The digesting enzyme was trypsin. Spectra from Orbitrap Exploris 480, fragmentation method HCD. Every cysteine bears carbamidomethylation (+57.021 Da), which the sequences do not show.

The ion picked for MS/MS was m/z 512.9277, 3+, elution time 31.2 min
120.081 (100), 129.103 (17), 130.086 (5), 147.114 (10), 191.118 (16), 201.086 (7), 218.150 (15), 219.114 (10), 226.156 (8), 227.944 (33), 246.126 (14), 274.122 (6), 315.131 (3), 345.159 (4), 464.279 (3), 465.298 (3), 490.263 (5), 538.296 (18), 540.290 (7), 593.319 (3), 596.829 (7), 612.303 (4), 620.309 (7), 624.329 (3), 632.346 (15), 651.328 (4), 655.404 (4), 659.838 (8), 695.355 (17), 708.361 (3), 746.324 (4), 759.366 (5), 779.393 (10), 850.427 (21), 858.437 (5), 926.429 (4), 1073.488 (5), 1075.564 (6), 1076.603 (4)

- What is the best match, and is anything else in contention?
  FAENPKAADEFVAK [99%]

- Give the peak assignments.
  y1	147.114
y2	218.150
y4	464.279
y5	593.319
y6	708.361
y7	779.393
y8	850.427
y10	1075.564
y10++	538.296
y12++	659.838
y13++	695.355
b2	219.114
b10	1073.488
y1-H2O	129.103
y1-NH3	130.086
y12-NH3++	651.328
b9-H2O	926.429
a2	191.118
int. AE	201.086
int. PK	226.156
int. AEN	315.131
int. PKAADE	612.303
immonium F	120.081

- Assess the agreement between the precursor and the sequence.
  -0.5 ppm, based on a calculated m/z of 512.9279.

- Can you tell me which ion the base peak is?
  Peak m/z 120.081 -> immonium F: the immonium ion of phenylalanine.

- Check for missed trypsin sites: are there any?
  Yes, 1; the enzyme did not cut after K6.

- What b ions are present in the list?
  b2 and b10.